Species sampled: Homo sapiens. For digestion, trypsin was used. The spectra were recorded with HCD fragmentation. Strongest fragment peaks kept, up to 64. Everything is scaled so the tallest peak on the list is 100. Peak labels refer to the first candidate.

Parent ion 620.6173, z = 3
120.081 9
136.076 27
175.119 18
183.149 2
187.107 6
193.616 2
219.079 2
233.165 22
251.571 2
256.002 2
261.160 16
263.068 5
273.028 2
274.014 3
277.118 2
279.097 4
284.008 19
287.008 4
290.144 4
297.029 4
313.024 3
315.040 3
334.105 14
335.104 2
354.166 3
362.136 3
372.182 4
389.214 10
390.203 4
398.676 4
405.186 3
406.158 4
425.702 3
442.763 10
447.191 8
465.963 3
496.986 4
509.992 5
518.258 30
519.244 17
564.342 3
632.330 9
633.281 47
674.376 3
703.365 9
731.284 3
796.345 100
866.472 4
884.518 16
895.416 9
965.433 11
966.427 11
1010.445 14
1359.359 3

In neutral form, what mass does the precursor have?
Subtract 1.00728 from the m/z and multiply the result by 3: 1858.830 Da.

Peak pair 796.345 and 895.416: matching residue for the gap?
The spacing comes out at 99.071. That corresponds to valine (V), residue mass 99.068.

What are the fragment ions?
175.119: y1+ | 290.144: y2+ | 389.214: y3+ | 518.258: y4+ | 633.281: y5+ | 796.345: y6+ | 398.676: y6++ | 895.416: y7+ | 1010.445: y8+ | 261.160: b2+ | 390.203: b3+ | 519.244: b4+ | 632.330: b5+ | 703.365: b6+ | 965.433: b8+ | 372.182: y3-NH3+ | 233.165: a2+ | 219.079: int AM[Oxidation] | 263.068: int M[Oxidation]D | 277.118: int FE | 279.097: int YD | 334.105: int AM[Oxidation]D | 362.136: int M[Oxidation]DV | 406.158: int FEE | 447.191: int LAM[Oxidation]D | 120.081: imm(F) | 136.076: imm(Y)

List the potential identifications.
LFEELAM[Oxidation]DVYDEVDR, 99%

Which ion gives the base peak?
Peak m/z 796.345 -> y6+: the last 6 residues (YDEVDR), charge 1+.

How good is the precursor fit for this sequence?
Using the theoretical m/z of 620.6171, one obtains an error of +0.3 ppm.

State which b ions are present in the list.
b2, b3, b4, b5, b6 and b8.

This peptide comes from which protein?
ARF GTPase-activating protein GIT1 (GIT1, Q9Y2X7), residues 275 to 289; it is shared, with other genes numbering 1.